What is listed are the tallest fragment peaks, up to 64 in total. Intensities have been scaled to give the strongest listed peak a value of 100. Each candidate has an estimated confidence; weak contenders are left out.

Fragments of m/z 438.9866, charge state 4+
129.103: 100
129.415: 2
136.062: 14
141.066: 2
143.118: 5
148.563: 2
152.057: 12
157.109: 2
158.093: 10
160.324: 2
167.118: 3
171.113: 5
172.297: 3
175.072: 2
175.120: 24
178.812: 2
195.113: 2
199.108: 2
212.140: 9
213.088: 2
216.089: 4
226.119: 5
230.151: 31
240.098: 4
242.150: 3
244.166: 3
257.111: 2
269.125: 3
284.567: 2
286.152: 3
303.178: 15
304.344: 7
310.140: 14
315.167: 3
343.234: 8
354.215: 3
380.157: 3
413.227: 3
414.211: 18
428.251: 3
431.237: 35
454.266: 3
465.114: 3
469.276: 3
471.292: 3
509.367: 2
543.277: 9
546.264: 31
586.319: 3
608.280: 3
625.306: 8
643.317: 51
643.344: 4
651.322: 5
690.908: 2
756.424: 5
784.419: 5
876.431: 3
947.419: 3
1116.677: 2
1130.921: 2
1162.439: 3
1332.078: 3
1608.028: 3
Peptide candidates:
* TKIQDKEGIPPDQQR (confidence 98%)
Elemental formula: C74H125N23O26
Precursor mass error: +0.4 ppm
Intensity explained: 55%
Bonds covered: 9 of 14
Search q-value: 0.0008
What each peak is:
129.103: 100 n/a
129.415: 2 n/a
136.062: 14 n/a
141.066: 2 n/a
143.118: 5 internal GI-CO
148.563: 2 n/a
152.057: 12 n/a
157.109: 2 y1-H2O
158.093: 10 y1-NH3
160.324: 2 n/a
167.118: 3 internal PP-CO
171.113: 5 internal GI
172.297: 3 n/a
175.072: 2 n/a
175.120: 24 y1
178.812: 2 n/a
195.113: 2 internal PP
199.108: 2 n/a
212.140: 9 b2-H2O
213.088: 2 internal PD
216.089: 4 n/a
226.119: 5 n/a
230.151: 31 b2
240.098: 4 n/a
242.150: 3 internal IQ
244.166: 3 n/a
257.111: 2 n/a
269.125: 3 n/a
284.567: 2 n/a
286.152: 3 y2-NH3
303.178: 15 y2
304.344: 7 n/a
310.140: 14 internal PPD
315.167: 3 internal KEG
343.234: 8 b3
354.215: 3 n/a
380.157: 3 n/a
413.227: 3 b7-H2O^2
414.211: 18 y3-NH3
428.251: 3 internal KEGI
431.237: 35 y3
454.266: 3 b4-NH3
465.114: 3 n/a
469.276: 3 n/a
471.292: 3 b4
509.367: 2 n/a
543.277: 9 n/a
546.264: 31 y4
586.319: 3 b5
608.280: 3 n/a
625.306: 8 y5-H2O
643.317: 51 y5
643.344: 4 n/a
651.322: 5 n/a
690.908: 2 n/a
756.424: 5 n/a
784.419: 5 n/a
876.431: 3 n/a
947.419: 3 n/a
1116.677: 2 n/a
1130.921: 2 n/a
1162.439: 3 n/a
1332.078: 3 n/a
1608.028: 3 n/a

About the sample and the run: Proteins were subjected to digestion with trypsin. Measured on Q Exactive.